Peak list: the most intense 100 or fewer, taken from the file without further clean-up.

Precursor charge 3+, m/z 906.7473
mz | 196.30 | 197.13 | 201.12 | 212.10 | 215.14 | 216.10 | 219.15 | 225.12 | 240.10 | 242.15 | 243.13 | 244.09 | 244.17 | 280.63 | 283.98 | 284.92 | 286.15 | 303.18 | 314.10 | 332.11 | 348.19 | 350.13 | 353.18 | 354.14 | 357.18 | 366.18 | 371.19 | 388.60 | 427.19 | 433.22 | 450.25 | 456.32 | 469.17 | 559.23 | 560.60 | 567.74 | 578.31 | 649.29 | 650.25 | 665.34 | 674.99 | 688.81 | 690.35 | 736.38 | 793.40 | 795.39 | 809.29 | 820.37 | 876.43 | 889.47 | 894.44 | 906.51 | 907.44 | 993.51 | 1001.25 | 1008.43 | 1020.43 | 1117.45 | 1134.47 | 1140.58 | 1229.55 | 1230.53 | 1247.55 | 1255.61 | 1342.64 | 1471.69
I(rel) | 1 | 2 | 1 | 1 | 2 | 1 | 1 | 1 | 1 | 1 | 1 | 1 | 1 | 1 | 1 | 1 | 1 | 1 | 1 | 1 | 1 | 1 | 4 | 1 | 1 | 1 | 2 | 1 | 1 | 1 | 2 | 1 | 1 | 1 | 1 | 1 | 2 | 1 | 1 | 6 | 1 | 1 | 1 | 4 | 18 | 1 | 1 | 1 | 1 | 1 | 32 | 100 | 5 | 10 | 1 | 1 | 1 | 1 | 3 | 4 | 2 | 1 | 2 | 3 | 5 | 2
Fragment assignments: y2 303.18; y3 450.25; y4 578.31; y5 665.34; y6 736.38; y7 793.40; y8 894.44; y9 993.51; y10 1140.58; y11 1255.61; y12 1342.64; y13 1471.69; b2 243.13; b3 371.19; b5 649.29; b8 1020.43; b9 1134.47; b10 1247.55; y2-17 286.15; y3-17 433.22; y8-18 876.43; b2-18 225.12; b3-18 353.18; b9-17 1117.45; b10-18 1229.55; b10-17 1230.53; a2 215.14; VT internal 201.12; SQ internal 216.10; LQ internal 242.15; NE internal 244.09; ESD-18 internal 314.10; ESD internal 332.11; FVT internal 348.19; SDF internal 350.13; NLE internal 357.18
ID: ELQYDNEQNLESDFVTGASQFQR - 99%
Molecular formula: C116H172N32O44 | Calculated monoisotopic mass: 2717.2205 Da | Backbone bonds with an ion: 17 of 22 | Taxon: Saccharomyces cerevisiae | Order not fixed by the main ion series: E1-L2, Y4-D5, N6-Q8, Q22-R23

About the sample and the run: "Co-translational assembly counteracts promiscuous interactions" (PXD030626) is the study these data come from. Species: Saccharomyces cerevisiae. Conditions of this sample: material: affinity pull-down eluate. Protease: trypsin. Mass spectrometer: Orbitrap Fusion Lumos. Peaks come from MaxQuant's processed lists, in which most multiply charged fragments are given as 1+.